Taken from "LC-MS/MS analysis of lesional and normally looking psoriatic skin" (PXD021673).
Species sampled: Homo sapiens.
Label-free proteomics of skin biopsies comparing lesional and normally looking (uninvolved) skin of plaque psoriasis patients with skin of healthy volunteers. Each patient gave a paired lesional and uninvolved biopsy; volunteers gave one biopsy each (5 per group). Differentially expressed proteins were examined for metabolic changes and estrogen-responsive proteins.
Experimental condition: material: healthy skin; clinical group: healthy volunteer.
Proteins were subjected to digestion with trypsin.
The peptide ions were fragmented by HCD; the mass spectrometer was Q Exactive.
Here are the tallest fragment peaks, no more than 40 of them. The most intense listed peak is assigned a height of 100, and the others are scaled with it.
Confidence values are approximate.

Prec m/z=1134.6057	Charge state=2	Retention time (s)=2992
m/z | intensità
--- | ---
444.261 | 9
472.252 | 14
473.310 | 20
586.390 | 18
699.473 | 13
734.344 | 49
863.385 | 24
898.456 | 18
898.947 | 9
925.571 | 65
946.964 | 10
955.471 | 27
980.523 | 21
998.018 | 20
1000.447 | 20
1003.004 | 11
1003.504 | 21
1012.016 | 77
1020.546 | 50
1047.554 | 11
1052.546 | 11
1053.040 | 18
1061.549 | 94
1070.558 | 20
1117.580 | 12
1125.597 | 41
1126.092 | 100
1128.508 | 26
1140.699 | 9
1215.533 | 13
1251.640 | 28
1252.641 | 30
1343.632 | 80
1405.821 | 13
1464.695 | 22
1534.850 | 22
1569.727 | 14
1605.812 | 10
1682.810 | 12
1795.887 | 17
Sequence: VESRFDEHQSKPEILNLVK, almost certain, 99%
PTMs: none
Chemical formula: C100H162N28O32
Calculated monoisotopic mass: 2267.1910 Da
Mass error: +2.6 ppm
Intensity explained: 83%
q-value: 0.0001
From protein: Collagen alpha-3(VI) chain (COL6A3, P12111)
Precursor neutral mass: 2267.197 Da
Stretches of unproven order: V1-E2, S3-R4, F5-D6, P12-E13
Ions assigned: 473.310 (y4), 586.390 (y5), 699.473 (y6), 925.571 (y8), 1140.699 (y10), 1405.821 (y12), 1534.850 (y13), 1020.546 (y17^2+), 472.252 (b4), 734.344 (b6), 863.385 (b7), 1000.447 (b8), 1128.508 (b9), 1215.533 (b10), 1343.632 (b11), 1569.727 (b13), 1682.810 (b14), 1795.887 (b15), 898.456 (b15^2+), 955.471 (b16^2+), 1012.016 (b17^2+), 1061.549 (b18^2+), 946.964 (b16-NH3^2+), 1003.004 (b17-H2O^2+), 1003.504 (b17-NH3^2+), 1052.546 (b18-H2O^2+), 1053.040 (b18-NH3^2+), 1125.597 (prec-H2O^2+), 1126.092 (prec-NH3^2+)